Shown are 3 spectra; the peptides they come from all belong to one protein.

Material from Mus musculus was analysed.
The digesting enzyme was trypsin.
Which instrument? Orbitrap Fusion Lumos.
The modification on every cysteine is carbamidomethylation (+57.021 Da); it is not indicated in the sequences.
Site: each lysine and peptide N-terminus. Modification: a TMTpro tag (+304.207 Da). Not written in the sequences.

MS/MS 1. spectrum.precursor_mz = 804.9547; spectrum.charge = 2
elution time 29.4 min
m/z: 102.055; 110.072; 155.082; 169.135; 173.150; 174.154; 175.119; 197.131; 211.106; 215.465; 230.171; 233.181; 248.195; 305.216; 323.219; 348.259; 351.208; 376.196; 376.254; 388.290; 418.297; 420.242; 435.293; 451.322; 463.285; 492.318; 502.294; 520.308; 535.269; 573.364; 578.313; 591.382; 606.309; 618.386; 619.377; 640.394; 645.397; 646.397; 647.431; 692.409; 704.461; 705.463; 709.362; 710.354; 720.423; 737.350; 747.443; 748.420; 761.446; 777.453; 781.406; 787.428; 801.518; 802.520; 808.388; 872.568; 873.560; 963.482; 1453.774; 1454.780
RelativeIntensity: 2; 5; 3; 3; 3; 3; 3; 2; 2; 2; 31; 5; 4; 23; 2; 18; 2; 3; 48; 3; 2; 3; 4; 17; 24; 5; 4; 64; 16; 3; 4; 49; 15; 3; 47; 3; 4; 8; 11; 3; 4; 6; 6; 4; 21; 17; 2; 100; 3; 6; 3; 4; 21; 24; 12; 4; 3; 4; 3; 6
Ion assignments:
- 451.322: y1 +K
- 704.461: y4 +GPV
- 801.518: y5 +P
- 872.568: y6 +A
- 502.294: y7++ +M
- 420.242: b1 +D
- 535.269: b2 +D
- 606.309: b3 +A
- 737.350: b4 +M
- 808.388: b5 +A
- 578.313: a3
- 305.216: whole tag
Suggested sequence: DDAMAPGPVK
How sure: 99%
Other candidates: none

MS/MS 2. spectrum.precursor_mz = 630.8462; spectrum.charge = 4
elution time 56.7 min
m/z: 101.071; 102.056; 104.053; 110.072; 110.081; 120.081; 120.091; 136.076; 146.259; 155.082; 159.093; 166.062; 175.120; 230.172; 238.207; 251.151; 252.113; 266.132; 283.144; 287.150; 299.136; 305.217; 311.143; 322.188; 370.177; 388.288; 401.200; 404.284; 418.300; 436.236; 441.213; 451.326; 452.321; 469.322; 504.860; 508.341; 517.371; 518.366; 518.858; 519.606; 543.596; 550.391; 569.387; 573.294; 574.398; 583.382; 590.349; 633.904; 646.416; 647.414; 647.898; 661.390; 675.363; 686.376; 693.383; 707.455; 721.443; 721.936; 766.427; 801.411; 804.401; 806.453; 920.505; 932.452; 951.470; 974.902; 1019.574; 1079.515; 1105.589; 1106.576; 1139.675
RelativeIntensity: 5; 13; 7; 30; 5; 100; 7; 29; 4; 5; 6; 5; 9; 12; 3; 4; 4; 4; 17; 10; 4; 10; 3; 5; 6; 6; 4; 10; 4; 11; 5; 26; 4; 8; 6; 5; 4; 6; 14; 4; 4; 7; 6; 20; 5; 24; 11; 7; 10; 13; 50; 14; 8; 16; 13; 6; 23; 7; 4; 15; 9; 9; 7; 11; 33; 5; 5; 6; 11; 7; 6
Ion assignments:
- 175.120: y1 +R
- 322.188: y2 +F
- 436.236: y3 +N
- 573.294: y4 +H
- 287.150: y4++
- 686.376: y5 +L
- 801.411: y6 +D
- 401.200: y6++
- 932.452: y7 +M
- 1079.515: y8 +F
- 469.322: b3++ +KLS
- 518.858: b4++ +V
- 583.382: b5++ +E
- 647.898: b6++ +E
- 721.443: b7++ +F
- 251.151: int LH
- 252.113: int HN
- 102.056: immonium E
- 104.053: immonium M
- 110.072: immonium H
- 120.081: immonium F
- 305.217: whole tag
Suggested sequence: KLSVEEFFMDLHNFR
How sure: 99%
Other candidates: none

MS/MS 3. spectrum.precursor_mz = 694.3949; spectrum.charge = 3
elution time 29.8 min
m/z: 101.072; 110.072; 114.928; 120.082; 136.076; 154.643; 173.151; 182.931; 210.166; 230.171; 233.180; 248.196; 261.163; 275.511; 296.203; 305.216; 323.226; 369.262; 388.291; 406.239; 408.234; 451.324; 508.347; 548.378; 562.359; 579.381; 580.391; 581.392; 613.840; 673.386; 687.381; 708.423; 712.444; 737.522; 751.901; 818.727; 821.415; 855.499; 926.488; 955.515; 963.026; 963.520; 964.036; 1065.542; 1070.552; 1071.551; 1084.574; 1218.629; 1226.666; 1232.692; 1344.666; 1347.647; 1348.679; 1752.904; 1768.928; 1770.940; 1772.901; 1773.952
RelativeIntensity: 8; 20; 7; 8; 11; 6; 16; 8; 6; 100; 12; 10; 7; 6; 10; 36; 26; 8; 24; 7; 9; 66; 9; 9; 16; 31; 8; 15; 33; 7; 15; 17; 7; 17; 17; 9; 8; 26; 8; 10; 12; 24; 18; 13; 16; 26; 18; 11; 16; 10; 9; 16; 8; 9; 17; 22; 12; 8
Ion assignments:
- 451.324: y1 +K
- 579.381: y2 +Q
- 708.423: y3 +E
- 855.499: y4 +F
- 1084.574: y6 +ND
- 1344.666: y8 +ME
- 737.522: b1 +K
- 369.262: b1++
- 1226.666: b5
- 613.840: b5++
- 687.381: b6++ +F
- 751.901: b7++ +E
- 562.359: y2-NH3
- 101.072: immonium Q
- 120.082: immonium F
- 305.216: whole tag
Suggested sequence: KMENDFEQK
How sure: 99%
Other candidates: none

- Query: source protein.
  Protein diaphanous homolog 1 (Diaph1, O08808).

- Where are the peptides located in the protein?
  KMENDFEQK (495-503), KLSVEEFFMDLHNFR (1111-1125), DDAMAPGPVK (1223-1232).

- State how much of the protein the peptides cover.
  covered=34; length=1255 residues; coverage=3%